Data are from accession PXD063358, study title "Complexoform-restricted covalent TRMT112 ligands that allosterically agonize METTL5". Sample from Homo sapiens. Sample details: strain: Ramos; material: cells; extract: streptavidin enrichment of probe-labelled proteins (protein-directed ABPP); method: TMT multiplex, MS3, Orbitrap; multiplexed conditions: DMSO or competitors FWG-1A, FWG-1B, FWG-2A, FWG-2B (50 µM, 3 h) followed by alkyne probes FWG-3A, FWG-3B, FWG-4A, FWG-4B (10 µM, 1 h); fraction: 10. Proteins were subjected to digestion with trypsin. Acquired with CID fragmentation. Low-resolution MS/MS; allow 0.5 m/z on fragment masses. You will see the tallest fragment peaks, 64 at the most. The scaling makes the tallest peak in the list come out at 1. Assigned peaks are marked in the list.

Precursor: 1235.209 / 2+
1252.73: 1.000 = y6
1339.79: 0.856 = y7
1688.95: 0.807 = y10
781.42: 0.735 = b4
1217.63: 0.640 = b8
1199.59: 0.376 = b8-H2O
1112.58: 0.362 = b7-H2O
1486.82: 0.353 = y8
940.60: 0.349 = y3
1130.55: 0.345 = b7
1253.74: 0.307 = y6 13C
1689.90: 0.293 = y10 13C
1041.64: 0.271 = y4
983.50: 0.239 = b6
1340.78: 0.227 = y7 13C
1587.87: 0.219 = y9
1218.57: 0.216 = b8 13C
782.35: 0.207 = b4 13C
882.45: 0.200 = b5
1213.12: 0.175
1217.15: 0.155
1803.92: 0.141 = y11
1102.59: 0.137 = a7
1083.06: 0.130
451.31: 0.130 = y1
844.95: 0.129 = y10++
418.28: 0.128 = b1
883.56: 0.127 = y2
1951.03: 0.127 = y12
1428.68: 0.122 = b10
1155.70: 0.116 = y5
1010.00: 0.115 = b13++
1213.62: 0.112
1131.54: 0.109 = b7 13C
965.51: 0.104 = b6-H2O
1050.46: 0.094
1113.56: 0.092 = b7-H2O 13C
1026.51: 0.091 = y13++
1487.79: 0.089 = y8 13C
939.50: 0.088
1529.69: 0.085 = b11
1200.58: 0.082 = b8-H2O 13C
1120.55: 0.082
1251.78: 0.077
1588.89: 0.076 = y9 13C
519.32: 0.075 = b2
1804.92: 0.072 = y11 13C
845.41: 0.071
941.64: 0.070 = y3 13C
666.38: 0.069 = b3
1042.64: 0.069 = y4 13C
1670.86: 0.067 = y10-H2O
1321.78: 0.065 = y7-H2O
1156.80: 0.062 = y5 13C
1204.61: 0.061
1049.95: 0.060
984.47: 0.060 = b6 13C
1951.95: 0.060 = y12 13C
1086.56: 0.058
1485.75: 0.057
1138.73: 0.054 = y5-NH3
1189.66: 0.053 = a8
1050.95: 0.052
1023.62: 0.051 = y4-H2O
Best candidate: [+304.2071]-LTFDTTFSPNTGK[+304.2071]K[+304.2071], firm, 99%
Mods: a TMTpro tag on the N-terminus, a TMTpro tag on K13 and a TMTpro tag on K14
Chemical formula: C94[13C]21H184N20[15N]6O32
Calculated monoisotopic mass: 2468.4097 Da
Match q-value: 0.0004
From protein: Non-selective voltage-gated ion channel VDAC2 (VDAC2, P45880)
Protein positions: 108-121
Taxon: Homo sapiens
Order not fixed by the main ion series: none